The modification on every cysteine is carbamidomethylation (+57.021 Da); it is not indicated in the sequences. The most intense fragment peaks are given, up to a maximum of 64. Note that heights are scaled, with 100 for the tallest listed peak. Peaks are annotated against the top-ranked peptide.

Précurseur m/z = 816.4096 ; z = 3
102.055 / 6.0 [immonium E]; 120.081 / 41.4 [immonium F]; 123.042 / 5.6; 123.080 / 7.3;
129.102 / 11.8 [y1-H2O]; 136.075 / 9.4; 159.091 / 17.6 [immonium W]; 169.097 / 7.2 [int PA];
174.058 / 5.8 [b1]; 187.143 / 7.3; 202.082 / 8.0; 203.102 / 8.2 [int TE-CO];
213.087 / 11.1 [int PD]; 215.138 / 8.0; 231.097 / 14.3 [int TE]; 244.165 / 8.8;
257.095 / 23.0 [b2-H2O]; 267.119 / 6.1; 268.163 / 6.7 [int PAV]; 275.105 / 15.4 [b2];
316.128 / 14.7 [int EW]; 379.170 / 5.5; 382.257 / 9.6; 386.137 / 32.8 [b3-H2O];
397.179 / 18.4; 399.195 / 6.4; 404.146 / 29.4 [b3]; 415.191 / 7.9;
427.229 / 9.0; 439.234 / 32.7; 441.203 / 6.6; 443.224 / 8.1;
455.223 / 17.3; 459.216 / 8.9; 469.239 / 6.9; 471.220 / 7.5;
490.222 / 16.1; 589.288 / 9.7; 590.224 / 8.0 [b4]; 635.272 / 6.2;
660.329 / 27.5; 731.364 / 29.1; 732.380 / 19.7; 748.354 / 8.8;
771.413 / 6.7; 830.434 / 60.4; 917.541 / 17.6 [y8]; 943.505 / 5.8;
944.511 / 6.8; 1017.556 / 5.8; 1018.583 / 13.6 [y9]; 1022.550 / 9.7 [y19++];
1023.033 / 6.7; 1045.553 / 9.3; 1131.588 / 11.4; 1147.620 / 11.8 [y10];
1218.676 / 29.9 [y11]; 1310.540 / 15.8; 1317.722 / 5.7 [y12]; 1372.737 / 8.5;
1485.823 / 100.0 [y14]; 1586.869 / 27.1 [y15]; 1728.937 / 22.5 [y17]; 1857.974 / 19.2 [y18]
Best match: [+42.0106]-MTEWEAATPAVAETPDIKLFGK, confident, 99%
Molecular formula: C111H171N25O35S; Precursor mass error: -0.8 ppm; Explained intensity: 53%; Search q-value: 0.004; Species: Mus musculus; Measured neutral mass: 2446.207 Da; Stretches of unproven order: P9-A10, P15-K22

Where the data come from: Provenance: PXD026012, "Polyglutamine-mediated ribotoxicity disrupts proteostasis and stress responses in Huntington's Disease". Species listed for the study: Homo sapiens and Mus musculus. Experimental condition: method: HCD, Orbitrap MS/MS peak list (MaxQuant). Proteins were proteolysed with trypsin. Processing: isotope clusters collapsed and converted to charge 1; other peaks left as measured.